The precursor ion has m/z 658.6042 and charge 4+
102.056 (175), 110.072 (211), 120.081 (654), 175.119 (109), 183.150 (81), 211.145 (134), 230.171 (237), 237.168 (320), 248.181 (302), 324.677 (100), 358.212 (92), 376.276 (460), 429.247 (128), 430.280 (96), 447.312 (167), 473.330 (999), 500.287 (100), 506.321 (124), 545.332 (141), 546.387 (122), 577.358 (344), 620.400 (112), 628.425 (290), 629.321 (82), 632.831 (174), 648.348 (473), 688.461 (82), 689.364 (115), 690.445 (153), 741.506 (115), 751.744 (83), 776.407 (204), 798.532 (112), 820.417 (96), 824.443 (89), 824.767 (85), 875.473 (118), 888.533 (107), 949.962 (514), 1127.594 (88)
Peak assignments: 376.276 y1 +K(+229.16), 473.330 y2 +P, 237.168 y2++, 620.400 y3 +F, 430.280 b2 +(+229.16)-SL, 1127.594 b9, 632.831 b10++ +H, 689.364 b11++ +L, 820.417 b13++ +FD, 949.962 b16++ +SGD, 183.150 internal-LP-CO, 211.145 internal-LP, 358.212 internal-IFP, 102.056 imm(E), 110.072 imm(H), 120.081 imm(F), 230.171 intact tag
Best candidate: (+229.16)-SLPQTGNEAHLFDSGDIFPK(+229.16) (prob. 90%)
Modifications: a TMT 6/10/11-plex tag on the N-terminus and a TMT 6/10/11-plex tag on K20
Monoisotopic mass: 2630.3746 Da
Matched intensity: 56%
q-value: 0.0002
Observed mass: 2630.388 Da
Order not fixed by the main ion series: S1-L2, P3-A9, F12-D13, S14-D16

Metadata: Source organism: Rattus norvegicus. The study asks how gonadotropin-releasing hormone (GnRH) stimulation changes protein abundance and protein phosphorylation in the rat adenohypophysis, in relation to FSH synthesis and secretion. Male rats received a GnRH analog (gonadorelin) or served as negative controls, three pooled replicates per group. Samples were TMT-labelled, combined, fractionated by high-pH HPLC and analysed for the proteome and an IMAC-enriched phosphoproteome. Sample conditions: material: adenohypophysis; multiplexed conditions: negative control and GnRH (gonadorelin) treated. The sample was digested using trypsin. Fragmentation: HCD; instrument: Q Exactive HF.